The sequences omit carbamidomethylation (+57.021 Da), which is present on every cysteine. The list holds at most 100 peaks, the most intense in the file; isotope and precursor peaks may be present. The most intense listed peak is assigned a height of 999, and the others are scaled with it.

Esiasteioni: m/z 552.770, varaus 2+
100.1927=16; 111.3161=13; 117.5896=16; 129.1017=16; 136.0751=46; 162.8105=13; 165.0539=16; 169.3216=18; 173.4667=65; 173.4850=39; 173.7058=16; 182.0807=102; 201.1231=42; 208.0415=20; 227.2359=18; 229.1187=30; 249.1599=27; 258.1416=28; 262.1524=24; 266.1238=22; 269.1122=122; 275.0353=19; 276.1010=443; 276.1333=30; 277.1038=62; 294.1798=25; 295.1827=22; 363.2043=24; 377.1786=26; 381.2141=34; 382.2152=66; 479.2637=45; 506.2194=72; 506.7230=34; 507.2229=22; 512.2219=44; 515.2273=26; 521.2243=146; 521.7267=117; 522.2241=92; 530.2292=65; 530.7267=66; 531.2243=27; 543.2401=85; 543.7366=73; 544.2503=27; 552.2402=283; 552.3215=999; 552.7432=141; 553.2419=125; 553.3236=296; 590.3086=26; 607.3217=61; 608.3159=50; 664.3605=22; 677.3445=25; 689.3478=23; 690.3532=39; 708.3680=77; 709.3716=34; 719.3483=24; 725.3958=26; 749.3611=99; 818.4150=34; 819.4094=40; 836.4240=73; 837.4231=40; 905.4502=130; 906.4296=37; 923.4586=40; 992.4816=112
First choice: VELHQTQSY 0.99
Modified residues: none; From protein: RNA-binding protein (rmn1, B6K5G4); Protein positions: 273-281; Organism: Schizosaccharomyces japonicus; Precursor neutral mass: 1103.525 Da; Specificity: one end was not made by the enzyme; Order taken from the database: V1-E2, L3-H4
Fragment ions:
mz,ion
905.4502,b8-H2O
269.1122,y2
182.0807,y1
708.3680,b6
836.4240,b7
607.3217,b5
136.0751,Y immonium
479.2637,b4
201.1231,a2
837.4231,b7 M+1
923.4586,b8
819.4094,b7-NH3
690.3532,b6-H2O
906.4296,b8-NH3
709.3716,b6 M+1
818.4150,b7-H2O
229.1187,b2
544.2503,parent-NH3++

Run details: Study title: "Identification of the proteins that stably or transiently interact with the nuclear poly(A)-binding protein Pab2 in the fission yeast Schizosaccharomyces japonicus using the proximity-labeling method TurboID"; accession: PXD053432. The origin of the sample is Schizosaccharomyces japonicus. The sample: material: vegetative cells; genotype: Pab2-TurboID fusion; treatment: bait: Pab2-TurboID proximity labeling; extract: streptavidin enrichment of biotinylated proteins. Protein cleavage by trypsin. Spectra were acquired by HCD fragmentation; the instrument was Orbitrap Fusion.